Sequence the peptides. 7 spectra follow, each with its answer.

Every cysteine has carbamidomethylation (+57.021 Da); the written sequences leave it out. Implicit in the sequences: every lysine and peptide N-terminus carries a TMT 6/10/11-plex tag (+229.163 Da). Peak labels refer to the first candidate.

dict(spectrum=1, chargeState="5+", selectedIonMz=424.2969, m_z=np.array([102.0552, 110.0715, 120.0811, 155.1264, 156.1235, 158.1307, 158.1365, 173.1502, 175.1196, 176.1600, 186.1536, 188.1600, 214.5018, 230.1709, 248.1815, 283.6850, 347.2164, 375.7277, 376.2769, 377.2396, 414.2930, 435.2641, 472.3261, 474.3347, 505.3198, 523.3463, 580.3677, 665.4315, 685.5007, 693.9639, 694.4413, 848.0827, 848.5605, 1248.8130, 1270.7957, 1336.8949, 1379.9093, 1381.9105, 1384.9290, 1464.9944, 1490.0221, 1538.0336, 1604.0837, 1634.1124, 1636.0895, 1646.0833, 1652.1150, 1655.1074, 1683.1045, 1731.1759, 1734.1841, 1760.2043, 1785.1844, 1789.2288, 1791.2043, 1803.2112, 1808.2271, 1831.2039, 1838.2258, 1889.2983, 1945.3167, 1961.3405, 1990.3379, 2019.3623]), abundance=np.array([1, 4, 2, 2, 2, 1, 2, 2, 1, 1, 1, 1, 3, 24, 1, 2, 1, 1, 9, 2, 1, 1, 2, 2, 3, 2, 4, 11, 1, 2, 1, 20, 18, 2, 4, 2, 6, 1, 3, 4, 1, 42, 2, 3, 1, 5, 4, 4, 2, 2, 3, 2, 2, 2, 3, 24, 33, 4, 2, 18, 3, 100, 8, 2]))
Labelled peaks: y1 +K at 376.2769; y7 at 1789.2288; whole tag at 230.1709
Possible identities:
#1 VKMLKKPK	0.90
Explained intensity: 8%; Bond coverage: 2 of 7; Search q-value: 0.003

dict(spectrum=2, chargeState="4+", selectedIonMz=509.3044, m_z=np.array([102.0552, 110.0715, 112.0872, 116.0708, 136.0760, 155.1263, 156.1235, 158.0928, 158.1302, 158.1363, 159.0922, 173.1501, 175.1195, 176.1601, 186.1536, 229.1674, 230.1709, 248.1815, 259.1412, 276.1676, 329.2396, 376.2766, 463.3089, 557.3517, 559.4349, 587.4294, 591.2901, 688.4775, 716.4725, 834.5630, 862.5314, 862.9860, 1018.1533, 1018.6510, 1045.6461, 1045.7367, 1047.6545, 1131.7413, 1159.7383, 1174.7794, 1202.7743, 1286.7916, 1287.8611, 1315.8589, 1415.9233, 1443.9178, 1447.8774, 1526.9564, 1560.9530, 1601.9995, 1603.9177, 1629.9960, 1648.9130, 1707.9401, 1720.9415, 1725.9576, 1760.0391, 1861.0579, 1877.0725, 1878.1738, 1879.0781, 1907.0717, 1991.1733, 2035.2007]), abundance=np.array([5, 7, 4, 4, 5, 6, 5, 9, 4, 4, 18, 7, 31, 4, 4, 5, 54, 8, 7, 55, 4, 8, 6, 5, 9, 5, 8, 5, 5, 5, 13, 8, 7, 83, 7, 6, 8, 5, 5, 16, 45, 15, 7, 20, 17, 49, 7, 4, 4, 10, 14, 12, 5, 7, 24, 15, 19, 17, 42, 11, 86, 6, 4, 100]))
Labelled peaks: y1 +R at 175.1195; y2 +T at 276.1676; y4 +WE at 591.2901; b1 +K at 587.4294; b2 +E at 716.4725; b4 +KE at 1202.7743; b5 +I at 1315.8589; b6 +Q at 1443.9178; b7 +W at 1629.9960; y1-NH3 at 158.0928; y2-NH3 at 259.1412; a1 at 559.4349; a2 at 688.4775; a3 at 1045.7367; a4 at 1174.7794; a5 at 1287.8611; a6 at 1415.9233; a7 at 1601.9995; Imm-E at 102.0552; Imm-R-NH3 at 112.0872; Imm-W at 159.0922; whole tag at 230.1709
Possible identities:
#1 KEKEIQWETR	0.99
Explained intensity: 39%; Bond coverage: 8 of 9; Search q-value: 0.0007

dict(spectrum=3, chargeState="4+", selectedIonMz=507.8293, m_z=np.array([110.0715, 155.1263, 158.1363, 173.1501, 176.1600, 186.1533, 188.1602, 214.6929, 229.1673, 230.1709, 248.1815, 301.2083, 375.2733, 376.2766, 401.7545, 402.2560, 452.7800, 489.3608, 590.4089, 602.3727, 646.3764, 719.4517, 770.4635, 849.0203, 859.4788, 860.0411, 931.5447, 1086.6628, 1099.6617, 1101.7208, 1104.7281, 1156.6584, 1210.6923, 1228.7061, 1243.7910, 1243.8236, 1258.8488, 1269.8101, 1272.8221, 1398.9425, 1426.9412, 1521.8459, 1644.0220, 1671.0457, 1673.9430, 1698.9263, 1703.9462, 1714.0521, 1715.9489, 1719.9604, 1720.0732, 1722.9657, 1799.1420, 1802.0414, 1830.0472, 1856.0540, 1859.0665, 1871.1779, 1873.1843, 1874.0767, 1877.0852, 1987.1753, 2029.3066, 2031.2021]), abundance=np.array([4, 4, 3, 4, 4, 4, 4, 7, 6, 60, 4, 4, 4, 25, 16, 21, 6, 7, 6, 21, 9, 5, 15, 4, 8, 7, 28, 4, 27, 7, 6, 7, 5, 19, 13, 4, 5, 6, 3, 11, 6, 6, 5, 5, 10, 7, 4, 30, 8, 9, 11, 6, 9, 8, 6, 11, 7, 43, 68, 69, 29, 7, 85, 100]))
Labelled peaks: y1 +K at 376.2766; y3 +PE at 602.3727; y5 +PA at 770.4635; b1 +A at 301.2083; b6 at 1258.8488; b8 +PA at 1426.9412; a8 at 1398.9425; whole tag at 230.1709
Possible identities:
#1 AAATKKPAPEK	0.90
Explained intensity: 15%; Bond coverage: 4 of 10; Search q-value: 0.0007

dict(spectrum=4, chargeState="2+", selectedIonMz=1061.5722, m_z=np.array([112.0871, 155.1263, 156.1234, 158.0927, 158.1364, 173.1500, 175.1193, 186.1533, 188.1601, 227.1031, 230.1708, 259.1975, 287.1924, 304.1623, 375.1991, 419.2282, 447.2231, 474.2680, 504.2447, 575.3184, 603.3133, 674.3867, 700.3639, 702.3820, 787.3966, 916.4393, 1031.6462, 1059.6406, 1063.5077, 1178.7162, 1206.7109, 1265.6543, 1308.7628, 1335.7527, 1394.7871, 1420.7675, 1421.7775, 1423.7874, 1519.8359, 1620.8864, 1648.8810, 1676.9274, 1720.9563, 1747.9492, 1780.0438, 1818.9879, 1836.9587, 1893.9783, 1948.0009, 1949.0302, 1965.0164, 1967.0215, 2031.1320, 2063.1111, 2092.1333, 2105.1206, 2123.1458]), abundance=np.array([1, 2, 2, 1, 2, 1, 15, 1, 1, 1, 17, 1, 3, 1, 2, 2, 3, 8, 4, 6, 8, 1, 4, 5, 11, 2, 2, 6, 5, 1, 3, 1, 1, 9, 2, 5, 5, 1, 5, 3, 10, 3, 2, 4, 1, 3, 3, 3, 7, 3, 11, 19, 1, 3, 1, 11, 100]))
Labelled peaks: y1 +R at 175.1193; y2 +E at 304.1623; y3 +A at 375.1991; y4 +V at 474.2680; y6 +PE at 700.3639; y7 +S at 787.3966; y8 +E at 916.4393; y9 +F at 1063.5077; y10 +K at 1420.7675; b1 +G at 287.1924; b2 +C at 447.2231; b3 +G at 504.2447; b4 +V at 603.3133; b5 +V at 702.3820; b6 +K at 1059.6406; b7 +F at 1206.7109; b8 +E at 1335.7527; b10 +SP at 1519.8359; b11 +E at 1648.8810; b12 +V at 1747.9492; b13 +A at 1818.9879; y1-NH3 at 158.0927; a1 at 259.1975; a2 at 419.2282; a4 at 575.3184; a5 at 674.3867; a6 at 1031.6462; a7 at 1178.7162; a11 at 1620.8864; Imm-R-NH3 at 112.0871; whole tag at 230.1708; y10 M+1 at 1421.7775
Possible identities:
#1 GCGVVKFESPEVAER	0.99
Explained intensity: 46%; Bond coverage: 14 of 14; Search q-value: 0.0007

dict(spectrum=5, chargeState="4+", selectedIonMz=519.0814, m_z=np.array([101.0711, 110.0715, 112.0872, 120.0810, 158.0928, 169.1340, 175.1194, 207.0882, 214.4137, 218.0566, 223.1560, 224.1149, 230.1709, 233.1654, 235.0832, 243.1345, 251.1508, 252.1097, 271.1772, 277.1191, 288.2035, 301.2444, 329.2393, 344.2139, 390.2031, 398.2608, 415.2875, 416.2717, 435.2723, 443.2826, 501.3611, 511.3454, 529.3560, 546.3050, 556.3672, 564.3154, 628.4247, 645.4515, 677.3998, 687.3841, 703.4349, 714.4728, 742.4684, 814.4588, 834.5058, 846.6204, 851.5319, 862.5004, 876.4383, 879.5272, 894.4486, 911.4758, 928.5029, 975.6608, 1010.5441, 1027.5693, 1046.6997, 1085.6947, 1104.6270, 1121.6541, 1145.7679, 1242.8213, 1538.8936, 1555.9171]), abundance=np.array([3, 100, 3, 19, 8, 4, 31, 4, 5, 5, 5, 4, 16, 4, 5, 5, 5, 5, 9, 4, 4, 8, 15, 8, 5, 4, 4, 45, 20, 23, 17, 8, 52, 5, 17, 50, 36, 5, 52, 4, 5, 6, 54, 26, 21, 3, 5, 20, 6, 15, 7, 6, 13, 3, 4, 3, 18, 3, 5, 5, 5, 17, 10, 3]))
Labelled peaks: y3 +LKK at 846.6204; y4 +E at 975.6608; y5 +A at 1046.6997; y6 +V at 1145.7679; y7 +P at 1242.8213; b1 +N at 344.2139; b2 +V at 443.2826; b3 +I at 556.3672; b4 +F at 703.4349; a2 at 415.2875; Imm-Q at 101.0711; Imm-F at 120.0810; whole tag at 230.1709
Possible identities:
#1 NVIFQPVAELKK	0.99
Explained intensity: 16%; Bond coverage: 9 of 11; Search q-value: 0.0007

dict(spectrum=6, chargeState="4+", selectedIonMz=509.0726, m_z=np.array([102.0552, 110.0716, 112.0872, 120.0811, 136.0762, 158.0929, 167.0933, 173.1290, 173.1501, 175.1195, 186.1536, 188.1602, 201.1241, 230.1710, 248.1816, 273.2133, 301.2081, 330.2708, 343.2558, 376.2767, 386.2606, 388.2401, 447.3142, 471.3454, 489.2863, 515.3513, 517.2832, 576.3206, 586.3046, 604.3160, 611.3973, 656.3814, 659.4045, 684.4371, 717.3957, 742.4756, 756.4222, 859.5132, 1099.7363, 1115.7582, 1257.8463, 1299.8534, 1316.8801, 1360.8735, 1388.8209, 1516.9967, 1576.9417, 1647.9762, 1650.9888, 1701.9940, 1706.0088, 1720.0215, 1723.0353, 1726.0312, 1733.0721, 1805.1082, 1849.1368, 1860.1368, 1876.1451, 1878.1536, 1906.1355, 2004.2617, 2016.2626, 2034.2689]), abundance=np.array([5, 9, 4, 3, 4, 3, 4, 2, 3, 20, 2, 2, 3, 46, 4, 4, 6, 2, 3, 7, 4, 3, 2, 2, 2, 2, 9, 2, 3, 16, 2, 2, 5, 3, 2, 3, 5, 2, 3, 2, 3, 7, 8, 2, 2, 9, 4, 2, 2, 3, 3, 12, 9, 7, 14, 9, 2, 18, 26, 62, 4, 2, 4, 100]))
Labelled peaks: y1 +R at 175.1195; y7 at 1316.8801; y9 +SI at 1516.9967; y11 +SE at 1733.0721; b1 +A at 301.2081; b2 +S at 388.2401; b3 +E at 517.2832; b4 +S at 604.3160; b5 +I at 717.3957; b9 at 1388.8209; y1-NH3 at 158.0929; y2-NH3 at 515.3513; y4-NH3 at 742.4756; y5-NH3 at 1099.7363; y7-NH3 at 1299.8534; b4-H2O at 586.3046; a1 at 273.2133; a3 at 489.2863; a4 at 576.3206; Imm-E at 102.0552; Imm-R-NH3 at 112.0872; whole tag at 230.1710
Possible identities:
#1 ASESISLKNLKR	0.99
Explained intensity: 32%; Bond coverage: 7 of 11; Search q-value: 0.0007

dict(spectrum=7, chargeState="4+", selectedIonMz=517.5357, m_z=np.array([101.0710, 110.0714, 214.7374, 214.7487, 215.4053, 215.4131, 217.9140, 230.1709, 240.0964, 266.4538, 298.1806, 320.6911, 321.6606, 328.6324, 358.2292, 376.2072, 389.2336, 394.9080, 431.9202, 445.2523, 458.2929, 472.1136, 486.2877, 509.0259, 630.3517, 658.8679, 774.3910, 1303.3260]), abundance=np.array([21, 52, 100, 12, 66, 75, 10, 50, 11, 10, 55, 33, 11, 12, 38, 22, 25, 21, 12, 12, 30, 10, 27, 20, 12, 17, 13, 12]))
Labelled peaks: y4 at 445.2523; y7 +SNQ at 774.3910; y10 2+ +KGQ at 658.8679; b1 +Q at 358.2292; b2 +Q at 486.2877; b4 2+ +HQ at 376.2072; b6 3+ +KG at 389.2336; b7 3+ +Q at 431.9202; a2 at 458.2929; Imm-Q at 101.0710; Imm-H at 110.0714; whole tag at 230.1709
Possible identities:
#1 QQHQKGQSNQAQAR	0.90
Explained intensity: 40%; Bond coverage: 6 of 13; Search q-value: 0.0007

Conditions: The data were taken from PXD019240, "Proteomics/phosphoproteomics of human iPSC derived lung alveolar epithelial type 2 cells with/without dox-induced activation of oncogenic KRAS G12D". Sample: Homo sapiens. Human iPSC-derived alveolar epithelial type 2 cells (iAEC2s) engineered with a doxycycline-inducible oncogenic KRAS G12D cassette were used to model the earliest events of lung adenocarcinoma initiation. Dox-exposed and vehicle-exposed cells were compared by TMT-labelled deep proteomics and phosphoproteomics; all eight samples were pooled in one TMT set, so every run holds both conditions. Enzymatic digestion was performed using trypsin. Source instrument: Q Exactive HF-X. Fragment m/z values are singly charged equivalents where a charge could be assigned, and as recorded otherwise.